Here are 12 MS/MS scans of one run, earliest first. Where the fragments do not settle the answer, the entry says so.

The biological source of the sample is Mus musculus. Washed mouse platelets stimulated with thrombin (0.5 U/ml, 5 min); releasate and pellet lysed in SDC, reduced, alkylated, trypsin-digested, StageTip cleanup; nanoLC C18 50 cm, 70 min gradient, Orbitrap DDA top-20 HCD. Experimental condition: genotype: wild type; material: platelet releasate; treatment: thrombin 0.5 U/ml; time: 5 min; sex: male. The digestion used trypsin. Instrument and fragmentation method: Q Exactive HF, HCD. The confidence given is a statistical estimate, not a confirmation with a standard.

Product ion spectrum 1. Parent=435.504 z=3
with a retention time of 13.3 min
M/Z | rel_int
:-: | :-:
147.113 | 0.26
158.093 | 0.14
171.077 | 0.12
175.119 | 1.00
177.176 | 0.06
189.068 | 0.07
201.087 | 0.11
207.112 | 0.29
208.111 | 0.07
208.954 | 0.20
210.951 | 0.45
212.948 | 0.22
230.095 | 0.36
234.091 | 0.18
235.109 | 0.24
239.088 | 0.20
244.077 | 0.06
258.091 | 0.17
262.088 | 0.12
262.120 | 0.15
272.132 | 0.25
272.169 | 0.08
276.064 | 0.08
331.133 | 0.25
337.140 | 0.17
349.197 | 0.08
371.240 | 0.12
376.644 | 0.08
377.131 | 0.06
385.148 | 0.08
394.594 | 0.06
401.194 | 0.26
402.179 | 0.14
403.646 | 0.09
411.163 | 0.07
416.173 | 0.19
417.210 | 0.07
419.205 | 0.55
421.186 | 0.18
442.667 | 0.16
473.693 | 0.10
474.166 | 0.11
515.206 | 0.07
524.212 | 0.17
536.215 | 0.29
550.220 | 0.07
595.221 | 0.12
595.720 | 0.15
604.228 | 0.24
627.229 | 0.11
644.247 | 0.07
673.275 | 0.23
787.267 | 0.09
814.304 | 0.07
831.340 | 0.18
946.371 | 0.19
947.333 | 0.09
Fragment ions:
147.113 → y1 +K
421.186 → y3 +C(cam)N
536.215 → y4 +D
673.275 → y5 +H
337.140 → y5^2
831.340 → y7 +GT
416.173 → y7^2
946.371 → y8 +D
473.693 → y8^2
524.212 → y9^2 +T
604.228 → y10^2 +C(cam)
258.091 → b2 +PC(cam)
474.166 → b4 +TD
385.148 → b7^2 +GTH
442.667 → b8^2 +D
515.206 → y9-H2O^2
595.221 → y10-H2O^2
595.720 → y10-NH3^2
230.095 → a2
411.163 → int DGTH
Best match: PC(cam)TDGTHDC(cam)NK 99%
Chemical formula: C49H77N17O21S2; Backbone bonds with an ion: 8 of 10; Protein: Thrombospondin-1 (Thbs1, P35441)

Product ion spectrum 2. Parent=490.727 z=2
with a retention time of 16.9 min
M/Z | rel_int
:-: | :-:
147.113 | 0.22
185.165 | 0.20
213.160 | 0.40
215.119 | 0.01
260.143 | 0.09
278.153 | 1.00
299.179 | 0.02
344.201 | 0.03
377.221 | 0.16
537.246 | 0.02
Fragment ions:
377.221 → y3 +TTR
537.246 → y4 +C(cam)
Best match: ESNIC(cam)TTR 65%

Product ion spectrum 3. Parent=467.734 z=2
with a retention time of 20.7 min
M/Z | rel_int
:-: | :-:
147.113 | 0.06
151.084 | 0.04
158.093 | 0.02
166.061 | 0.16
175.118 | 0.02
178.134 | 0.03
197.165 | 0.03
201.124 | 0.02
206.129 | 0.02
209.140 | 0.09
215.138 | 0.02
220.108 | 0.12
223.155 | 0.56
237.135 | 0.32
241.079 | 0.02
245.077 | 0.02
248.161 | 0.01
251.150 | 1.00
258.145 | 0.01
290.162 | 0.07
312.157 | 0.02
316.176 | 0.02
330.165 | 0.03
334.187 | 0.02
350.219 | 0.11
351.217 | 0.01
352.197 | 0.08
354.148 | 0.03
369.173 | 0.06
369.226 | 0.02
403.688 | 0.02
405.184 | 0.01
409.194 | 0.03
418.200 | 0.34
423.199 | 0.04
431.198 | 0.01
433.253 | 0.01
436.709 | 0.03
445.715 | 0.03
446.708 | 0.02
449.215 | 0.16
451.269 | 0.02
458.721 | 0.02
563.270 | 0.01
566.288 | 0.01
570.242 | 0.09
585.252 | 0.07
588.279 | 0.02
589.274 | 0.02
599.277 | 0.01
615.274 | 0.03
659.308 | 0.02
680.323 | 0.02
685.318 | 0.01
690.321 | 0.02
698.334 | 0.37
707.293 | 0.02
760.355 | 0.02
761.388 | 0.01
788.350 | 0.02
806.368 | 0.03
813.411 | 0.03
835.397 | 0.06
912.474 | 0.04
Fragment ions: -
Best match: unassigned

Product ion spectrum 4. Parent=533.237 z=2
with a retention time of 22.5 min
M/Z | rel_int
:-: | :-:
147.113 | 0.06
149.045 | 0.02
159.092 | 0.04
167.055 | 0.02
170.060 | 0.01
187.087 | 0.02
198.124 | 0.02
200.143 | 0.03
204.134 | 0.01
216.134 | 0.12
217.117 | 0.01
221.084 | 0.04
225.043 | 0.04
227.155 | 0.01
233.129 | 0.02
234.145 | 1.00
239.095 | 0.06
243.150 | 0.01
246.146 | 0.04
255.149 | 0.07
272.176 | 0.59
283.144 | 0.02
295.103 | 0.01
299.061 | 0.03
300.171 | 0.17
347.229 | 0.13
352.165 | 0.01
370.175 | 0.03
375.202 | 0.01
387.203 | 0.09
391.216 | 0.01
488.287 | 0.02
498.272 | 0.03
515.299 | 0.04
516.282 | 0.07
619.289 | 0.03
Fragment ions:
147.113 → y1 +K
619.289 → y5
233.129 → a2
Best match: PYADPNTC(cam)K 35%

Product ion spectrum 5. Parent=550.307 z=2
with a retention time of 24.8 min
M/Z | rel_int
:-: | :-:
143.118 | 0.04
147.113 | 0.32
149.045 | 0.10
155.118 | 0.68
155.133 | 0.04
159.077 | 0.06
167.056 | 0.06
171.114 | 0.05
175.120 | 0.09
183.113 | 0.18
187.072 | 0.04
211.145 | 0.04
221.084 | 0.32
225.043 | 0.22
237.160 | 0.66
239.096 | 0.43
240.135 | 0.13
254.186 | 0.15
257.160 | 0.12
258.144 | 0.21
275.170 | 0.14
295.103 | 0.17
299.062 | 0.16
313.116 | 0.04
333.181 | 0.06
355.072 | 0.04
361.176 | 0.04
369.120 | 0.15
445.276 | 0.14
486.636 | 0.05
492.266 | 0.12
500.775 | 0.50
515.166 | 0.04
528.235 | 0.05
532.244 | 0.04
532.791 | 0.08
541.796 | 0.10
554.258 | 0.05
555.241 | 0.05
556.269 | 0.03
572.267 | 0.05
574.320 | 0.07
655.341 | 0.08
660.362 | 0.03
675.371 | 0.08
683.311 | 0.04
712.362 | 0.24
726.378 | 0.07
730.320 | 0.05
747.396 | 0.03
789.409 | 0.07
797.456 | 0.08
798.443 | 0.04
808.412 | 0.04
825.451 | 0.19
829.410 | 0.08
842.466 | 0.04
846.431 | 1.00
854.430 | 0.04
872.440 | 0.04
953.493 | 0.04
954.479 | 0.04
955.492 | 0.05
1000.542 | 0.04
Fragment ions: -
Best match: unidentified

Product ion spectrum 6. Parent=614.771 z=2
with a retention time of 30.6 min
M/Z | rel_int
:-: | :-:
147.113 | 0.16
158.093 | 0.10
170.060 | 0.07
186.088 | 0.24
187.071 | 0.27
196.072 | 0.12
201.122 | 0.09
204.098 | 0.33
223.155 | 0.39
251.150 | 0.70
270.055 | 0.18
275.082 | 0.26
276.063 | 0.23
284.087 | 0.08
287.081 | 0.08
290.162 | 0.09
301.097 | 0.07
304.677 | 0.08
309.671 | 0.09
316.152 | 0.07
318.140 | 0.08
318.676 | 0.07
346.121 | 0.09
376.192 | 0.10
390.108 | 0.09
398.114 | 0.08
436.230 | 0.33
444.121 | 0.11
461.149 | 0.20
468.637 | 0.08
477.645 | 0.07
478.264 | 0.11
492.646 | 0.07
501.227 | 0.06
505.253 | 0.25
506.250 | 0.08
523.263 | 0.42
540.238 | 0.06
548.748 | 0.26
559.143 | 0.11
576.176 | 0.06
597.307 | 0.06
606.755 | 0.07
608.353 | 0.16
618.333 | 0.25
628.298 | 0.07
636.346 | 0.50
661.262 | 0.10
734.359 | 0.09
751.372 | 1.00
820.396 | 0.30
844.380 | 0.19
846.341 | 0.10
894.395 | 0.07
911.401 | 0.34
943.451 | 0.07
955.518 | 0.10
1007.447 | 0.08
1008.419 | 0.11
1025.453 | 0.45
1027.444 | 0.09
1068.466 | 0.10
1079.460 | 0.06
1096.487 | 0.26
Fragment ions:
204.098 → y2 +AN
318.140 → y3 +N
251.150 → b2 +HL
436.230 → b4 +GQ
523.263 → b5 +S
636.346 → b6 +L
318.676 → b6^2
751.372 → b7 +D
376.192 → b7^2
911.401 → b8 +C(cam)
1025.453 → b9 +N
1096.487 → b10 +A
548.748 → b10^2
186.088 → y2-H2O
187.071 → y2-NH3
461.149 → y4-NH3
576.176 → y5-NH3
290.162 → b3-H2O
505.253 → b5-H2O
618.333 → b6-H2O
309.671 → b6-H2O^2
1007.447 → b9-H2O
1008.419 → b9-NH3
1079.460 → b10-NH3
540.238 → b10-NH3^2
223.155 → a2
608.353 → a6
201.122 → int SL
275.082 → int C(cam)N
276.063 → int DC(cam)
316.152 → int SLD
390.108 → int DC(cam)N
Best match: HLGQSLDC(cam)NAN 99%
Chemical formula: C48H77N17O19S; Backbone bonds with an ion: 8 of 10

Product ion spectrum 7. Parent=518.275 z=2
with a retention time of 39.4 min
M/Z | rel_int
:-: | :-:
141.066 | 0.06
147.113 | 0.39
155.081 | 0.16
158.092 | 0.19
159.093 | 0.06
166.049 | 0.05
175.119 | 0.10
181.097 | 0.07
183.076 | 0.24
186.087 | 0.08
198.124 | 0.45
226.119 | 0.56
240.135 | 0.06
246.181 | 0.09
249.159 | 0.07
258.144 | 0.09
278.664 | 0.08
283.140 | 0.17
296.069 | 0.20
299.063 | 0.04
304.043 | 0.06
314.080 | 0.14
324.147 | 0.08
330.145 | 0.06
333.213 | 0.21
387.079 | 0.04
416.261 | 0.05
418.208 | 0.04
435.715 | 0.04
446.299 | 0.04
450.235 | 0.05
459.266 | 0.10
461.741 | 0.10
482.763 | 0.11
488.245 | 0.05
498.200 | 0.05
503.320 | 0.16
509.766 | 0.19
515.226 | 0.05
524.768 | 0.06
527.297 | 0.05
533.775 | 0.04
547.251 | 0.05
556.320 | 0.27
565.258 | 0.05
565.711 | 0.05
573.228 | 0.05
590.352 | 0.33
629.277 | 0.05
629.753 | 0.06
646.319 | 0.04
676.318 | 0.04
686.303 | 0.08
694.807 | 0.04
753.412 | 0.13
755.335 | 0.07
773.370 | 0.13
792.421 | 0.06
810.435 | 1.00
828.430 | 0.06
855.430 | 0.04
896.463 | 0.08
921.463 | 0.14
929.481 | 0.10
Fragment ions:
147.113 → y1 +K
246.181 → y2 +V
333.213 → y3 +S
446.299 → y4 +L
503.320 → y5 +G
590.352 → y6 +S
753.412 → y7 +Y
810.435 → y8 +G
226.119 → b2 +(+26)-AQ
283.140 → b3 +G
792.421 → y8-H2O
921.463 → y9-NH3
515.226 → b5-H2O
573.228 → b6-NH3
198.124 → a2
509.766 → prec-NH3^2
158.092 → int QG-CO
186.087 → int QG
240.135 → int SGL-H2O
258.144 → int SGL
Best match: (+26)-AQGYSGLSVK 85%
Backbone bonds with an ion: 8 of 9; Protein: Thrombospondin-1 (Thbs1, P35441)

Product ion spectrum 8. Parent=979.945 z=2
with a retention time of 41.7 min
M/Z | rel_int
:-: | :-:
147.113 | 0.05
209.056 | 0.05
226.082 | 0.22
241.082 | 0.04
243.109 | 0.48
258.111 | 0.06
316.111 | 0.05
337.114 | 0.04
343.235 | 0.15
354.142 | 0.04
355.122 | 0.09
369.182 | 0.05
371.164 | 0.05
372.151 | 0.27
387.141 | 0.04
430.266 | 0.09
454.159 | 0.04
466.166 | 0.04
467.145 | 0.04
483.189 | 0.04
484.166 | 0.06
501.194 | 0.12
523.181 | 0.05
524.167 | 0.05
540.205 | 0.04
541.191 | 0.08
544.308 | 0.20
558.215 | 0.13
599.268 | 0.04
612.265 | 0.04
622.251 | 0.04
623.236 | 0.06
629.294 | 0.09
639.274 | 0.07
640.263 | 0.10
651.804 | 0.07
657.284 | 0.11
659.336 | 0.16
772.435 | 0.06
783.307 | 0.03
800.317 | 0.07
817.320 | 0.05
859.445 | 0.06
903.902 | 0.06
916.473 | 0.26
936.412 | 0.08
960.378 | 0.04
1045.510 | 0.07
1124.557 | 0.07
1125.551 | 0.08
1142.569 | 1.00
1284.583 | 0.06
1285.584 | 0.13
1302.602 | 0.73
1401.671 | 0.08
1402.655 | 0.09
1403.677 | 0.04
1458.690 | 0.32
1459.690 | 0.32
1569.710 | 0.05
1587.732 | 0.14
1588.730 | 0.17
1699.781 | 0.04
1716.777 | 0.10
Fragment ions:
147.113 → y1 +K
343.235 → y3 +PV
430.266 → y4 +S
544.308 → y5 +N
659.336 → y6 +D
859.445 → y8 +SI
916.473 → y9 +G
1045.510 → y10 +E
1142.569 → y11 +P
1302.602 → y12 +C(cam)
651.804 → y12^2
1401.671 → y13 +V
1458.690 → y14 +G
1587.732 → y15 +E
1716.777 → y16 +Q(deam)
243.109 → b2 +NQ
372.151 → b3 +Q(deam)
501.194 → b4 +E
558.215 → b5 +G
657.284 → b6 +V
817.320 → b7 +C(cam)
1124.557 → y11-H2O
1125.551 → y11-NH3
1284.583 → y12-H2O
1285.584 → y12-NH3
1569.710 → y15-H2O
226.082 → b2-NH3
354.142 → b3-H2O
355.122 → b3-NH3
483.189 → b4-H2O
484.166 → b4-NH3
540.205 → b5-H2O
541.191 → b5-NH3
639.274 → b6-H2O
640.263 → b6-NH3
258.111 → int QQ(deam)
599.268 → int PEGSID
1459.690 → y14 iso1
1588.730 → y15 iso1
Best match: NQQ(deam)EGVC(cam)PEGSIDNSPVK 99%
Chemical formula: C79H127N23O33S; Backbone bonds with an ion: 14 of 17; Protein: Serotransferrin (Tf, Q921I1)

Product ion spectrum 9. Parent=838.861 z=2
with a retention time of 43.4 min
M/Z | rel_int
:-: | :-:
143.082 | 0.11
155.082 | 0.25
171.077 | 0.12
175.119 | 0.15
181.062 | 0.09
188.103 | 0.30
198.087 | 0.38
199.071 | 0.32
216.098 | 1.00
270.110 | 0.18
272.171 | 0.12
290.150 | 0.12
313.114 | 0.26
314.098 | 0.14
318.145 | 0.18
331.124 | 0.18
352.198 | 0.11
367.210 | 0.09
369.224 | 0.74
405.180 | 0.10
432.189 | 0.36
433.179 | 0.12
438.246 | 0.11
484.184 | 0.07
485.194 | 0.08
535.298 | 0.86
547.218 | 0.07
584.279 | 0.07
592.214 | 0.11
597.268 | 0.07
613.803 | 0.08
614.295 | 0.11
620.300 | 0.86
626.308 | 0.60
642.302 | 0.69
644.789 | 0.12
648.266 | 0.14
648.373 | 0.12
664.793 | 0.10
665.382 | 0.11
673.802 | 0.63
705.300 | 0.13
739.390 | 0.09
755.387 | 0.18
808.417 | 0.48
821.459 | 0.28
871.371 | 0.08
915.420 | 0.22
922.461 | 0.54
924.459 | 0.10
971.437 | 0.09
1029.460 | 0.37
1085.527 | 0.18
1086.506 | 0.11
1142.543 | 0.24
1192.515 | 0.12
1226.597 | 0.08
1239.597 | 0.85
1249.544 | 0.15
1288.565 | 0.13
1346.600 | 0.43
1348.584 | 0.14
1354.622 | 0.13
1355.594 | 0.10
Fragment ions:
175.119 → y1 +R
272.171 → y2 +P
369.224 → y3 +P
642.302 → y5 +P(ox)C(cam)
755.387 → y6 +L
915.420 → y7 +C(cam)
1029.460 → y8 +N
1192.515 → y9 +Y
1249.544 → y10 +G
1346.600 → y11 +P
673.802 → y11^2
216.098 → b2 +NT
331.124 → b3 +D
485.194 → b5 +PG
648.266 → b6 +Y
352.198 → y3-NH3
198.087 → b2-H2O
199.071 → b2-NH3
313.114 → b3-H2O
314.098 → b3-NH3
188.103 → a2
155.082 → int PG
270.110 → int DPG
318.145 → int PGY
432.189 → int PGYN
592.214 → int PGYNC(cam)
705.300 → int PGYNC(cam)L
Best match: NTDPGYNC(cam)LP(ox)C(cam)PPR 75%

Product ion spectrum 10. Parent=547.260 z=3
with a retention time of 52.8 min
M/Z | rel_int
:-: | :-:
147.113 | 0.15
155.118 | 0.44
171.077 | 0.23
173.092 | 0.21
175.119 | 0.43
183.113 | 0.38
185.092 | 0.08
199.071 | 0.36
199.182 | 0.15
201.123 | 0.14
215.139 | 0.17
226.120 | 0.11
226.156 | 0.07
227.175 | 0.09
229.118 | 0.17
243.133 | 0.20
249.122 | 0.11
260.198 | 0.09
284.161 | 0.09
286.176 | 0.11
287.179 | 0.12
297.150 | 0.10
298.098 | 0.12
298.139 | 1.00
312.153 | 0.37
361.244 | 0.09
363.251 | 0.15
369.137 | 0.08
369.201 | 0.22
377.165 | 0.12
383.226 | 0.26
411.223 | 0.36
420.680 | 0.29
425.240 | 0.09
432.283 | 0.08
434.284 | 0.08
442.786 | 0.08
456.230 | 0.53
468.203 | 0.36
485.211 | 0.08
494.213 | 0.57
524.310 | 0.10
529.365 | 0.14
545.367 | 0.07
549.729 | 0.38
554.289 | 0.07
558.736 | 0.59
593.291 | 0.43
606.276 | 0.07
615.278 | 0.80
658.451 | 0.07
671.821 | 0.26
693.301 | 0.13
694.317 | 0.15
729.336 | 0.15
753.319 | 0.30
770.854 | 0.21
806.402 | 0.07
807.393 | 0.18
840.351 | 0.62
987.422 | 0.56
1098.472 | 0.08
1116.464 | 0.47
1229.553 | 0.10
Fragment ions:
175.119 → y1 +R
369.201 → y3 +GH
456.230 → y4 +S
593.291 → y5 +H
297.150 → y5^2
753.319 → y6 +C(cam)
377.165 → y6^2
840.351 → y7 +S
420.680 → y7^2
987.422 → y8 +F
494.213 → y8^2
1116.464 → y9 +E
558.736 → y9^2
1229.553 → y10 +L
615.278 → y10^2
671.821 → y11^2 +L
729.336 → y12^2 +D
183.113 → b2 +(+26)-VG
298.139 → b3 +D
411.223 → b4 +L
524.310 → b5 +L
485.211 → y8-H2O^2
549.729 → y9-H2O^2
606.276 → y10-H2O^2
155.118 → a2
383.226 → a4
199.182 → int LL-CO
201.123 → int DL-CO
215.139 → int LE-CO
227.175 → int LL
229.118 → int DL
243.133 → int LE
298.098 → int C(cam)H
Best match: (+26)-VGDLLEFSC(cam)HSGHR 65%

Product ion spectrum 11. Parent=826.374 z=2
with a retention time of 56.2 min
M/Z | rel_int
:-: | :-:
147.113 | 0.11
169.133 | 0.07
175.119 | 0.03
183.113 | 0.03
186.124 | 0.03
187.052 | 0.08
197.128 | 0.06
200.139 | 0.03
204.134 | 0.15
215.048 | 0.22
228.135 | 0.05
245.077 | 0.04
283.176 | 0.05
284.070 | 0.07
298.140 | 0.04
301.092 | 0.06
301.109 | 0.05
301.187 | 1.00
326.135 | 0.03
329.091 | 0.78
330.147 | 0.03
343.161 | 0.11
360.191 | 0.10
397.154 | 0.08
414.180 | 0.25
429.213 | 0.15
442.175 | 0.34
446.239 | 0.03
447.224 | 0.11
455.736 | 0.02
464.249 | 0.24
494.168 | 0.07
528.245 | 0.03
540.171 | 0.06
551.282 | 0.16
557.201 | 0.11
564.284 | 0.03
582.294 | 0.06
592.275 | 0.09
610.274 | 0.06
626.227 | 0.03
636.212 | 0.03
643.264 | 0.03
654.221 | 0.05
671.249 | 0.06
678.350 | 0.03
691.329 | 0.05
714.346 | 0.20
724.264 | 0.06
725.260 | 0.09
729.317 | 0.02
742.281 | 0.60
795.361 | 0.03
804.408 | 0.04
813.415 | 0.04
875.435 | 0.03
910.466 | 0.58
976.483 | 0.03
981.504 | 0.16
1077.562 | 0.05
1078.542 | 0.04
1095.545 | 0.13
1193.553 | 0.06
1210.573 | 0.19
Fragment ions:
147.113 → y1 +K
204.134 → y2 +G
301.187 → y3 +P
464.249 → y4 +Y
551.282 → y5 +S
714.346 → y6 +Y
813.415 → y7 +V
910.466 → y8 +P
455.736 → y8^2
981.504 → y9 +A
1095.545 → y10 +N
1210.573 → y11 +D
215.048 → b2 +C(pyrocam)A
329.091 → b3 +N
442.175 → b4 +L
557.201 → b5 +D
671.249 → b6 +N
742.281 → b7 +A
186.124 → y2-H2O
283.176 → y3-H2O
446.239 → y4-H2O
447.224 → y4-NH3
1193.553 → y11-NH3
540.171 → b5-NH3
654.221 → b6-NH3
724.264 → b7-H2O
725.260 → b7-NH3
187.052 → a2
301.092 → a3
414.180 → a4
169.133 → int PV-CO
197.128 → int PV
200.139 → int NL-CO
228.135 → int NL
343.161 → int NLD
360.191 → int PVY
Best match: C(pyrocam)ANLDNAPVYSYPGK 75%

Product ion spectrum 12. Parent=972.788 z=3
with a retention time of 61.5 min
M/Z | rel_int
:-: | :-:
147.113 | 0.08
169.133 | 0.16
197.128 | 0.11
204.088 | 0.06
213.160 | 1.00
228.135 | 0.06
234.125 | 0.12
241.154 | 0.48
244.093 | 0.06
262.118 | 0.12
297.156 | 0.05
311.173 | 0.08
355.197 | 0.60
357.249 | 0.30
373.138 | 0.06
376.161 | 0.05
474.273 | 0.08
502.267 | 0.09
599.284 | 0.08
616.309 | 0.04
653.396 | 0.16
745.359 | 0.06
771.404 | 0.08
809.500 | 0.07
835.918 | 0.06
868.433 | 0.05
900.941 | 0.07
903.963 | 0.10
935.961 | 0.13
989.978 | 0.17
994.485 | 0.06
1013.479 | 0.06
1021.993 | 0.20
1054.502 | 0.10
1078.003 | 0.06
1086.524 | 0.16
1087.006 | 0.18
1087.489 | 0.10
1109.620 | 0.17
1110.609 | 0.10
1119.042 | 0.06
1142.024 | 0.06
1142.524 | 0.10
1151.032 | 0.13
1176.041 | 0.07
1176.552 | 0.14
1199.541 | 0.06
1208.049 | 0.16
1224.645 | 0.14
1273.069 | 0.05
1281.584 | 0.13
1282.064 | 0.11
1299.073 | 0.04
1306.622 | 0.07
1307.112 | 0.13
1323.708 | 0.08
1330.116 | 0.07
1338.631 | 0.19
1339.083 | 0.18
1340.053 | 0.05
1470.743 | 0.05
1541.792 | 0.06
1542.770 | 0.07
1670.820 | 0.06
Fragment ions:
147.113 → y1 +K
357.249 → y3 +PL
653.396 → y6 +PAQ
809.500 → y7 +R
1109.620 → y9 +NW
1224.645 → y10 +D
1323.708 → y11 +V
1470.743 → y12 +M(ox)
1541.792 → y13 +A
771.404 → y13^2
1670.820 → y14 +E
835.918 → y14^2
935.961 → y16^2 +AE
1021.993 → y18^2 +GD
1086.524 → y19^2 +E
1151.032 → y20^2 +E
1208.049 → y21^2 +N
1281.584 → y22^2 +F
241.154 → b2 +(+26)-TL
355.197 → b3 +N
502.267 → b4 +F
616.309 → b5 +N
745.359 → b6 +E
903.963 → y16-CH4SO^2
989.978 → y18-CH4SO^2
1013.479 → y18-NH3^2
1054.502 → y19-CH4SO^2
1078.003 → y19-NH3^2
1142.024 → y20-H2O^2
1142.524 → y20-NH3^2
1199.541 → y21-NH3^2
1273.069 → y22-NH3^2
599.284 → b5-NH3
213.160 → a2
474.273 → a4
228.135 → int LN
234.125 → int NF-CO
244.093 → int NE
262.118 → int NF
297.156 → int PAQ
373.138 → int NEE
376.161 → int NFN
Best match: (+26)-TLNFNEEGDAEEAM(ox)VDNWRPAQPLK 85%
Backbone bonds with an ion: 17 of 24; Protein: Carbonic anhydrase 2 (Ca2, P00920)